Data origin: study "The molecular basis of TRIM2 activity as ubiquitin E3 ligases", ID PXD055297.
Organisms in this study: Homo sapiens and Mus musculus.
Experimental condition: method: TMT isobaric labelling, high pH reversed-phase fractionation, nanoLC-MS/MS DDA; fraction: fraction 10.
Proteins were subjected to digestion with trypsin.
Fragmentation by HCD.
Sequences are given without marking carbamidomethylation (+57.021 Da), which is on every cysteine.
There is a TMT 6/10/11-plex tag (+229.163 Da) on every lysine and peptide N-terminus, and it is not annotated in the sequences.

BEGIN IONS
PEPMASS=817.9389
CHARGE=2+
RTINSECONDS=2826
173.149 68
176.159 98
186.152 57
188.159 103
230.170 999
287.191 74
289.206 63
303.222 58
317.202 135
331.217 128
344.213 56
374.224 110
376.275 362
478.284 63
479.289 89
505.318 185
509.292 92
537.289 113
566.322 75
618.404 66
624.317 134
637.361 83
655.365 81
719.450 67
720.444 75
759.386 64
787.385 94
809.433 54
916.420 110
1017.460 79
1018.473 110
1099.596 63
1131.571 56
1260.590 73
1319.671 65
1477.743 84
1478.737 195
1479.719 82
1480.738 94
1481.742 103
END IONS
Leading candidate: SGYSYETIEK
Probability: 0.99
Molecular formula: C68[13C]8H117N13[15N]2O24
Calculated monoisotopic mass: 1633.8605 Da
Precursor mass error: +1.7 ppm
Protein match: Microtubule-associated protein 1B (Map1b, P14873)
Position in protein: 1915-1924
Organism: Mus musculus
Measured neutral mass: 1633.863 Da
Termini: one end was not made by the enzyme
Residues whose order the peaks leave open: none
Fragment assignments: 230.170 cleaved tag; 289.206 a1; 317.202 b1; 374.224 b2; 376.275 y1; 505.318 y2; 509.292 a3; 537.289 b3; 618.404 y3; 624.317 b4; 719.450 y4; 759.386 a5; 787.385 b5; 916.420 b6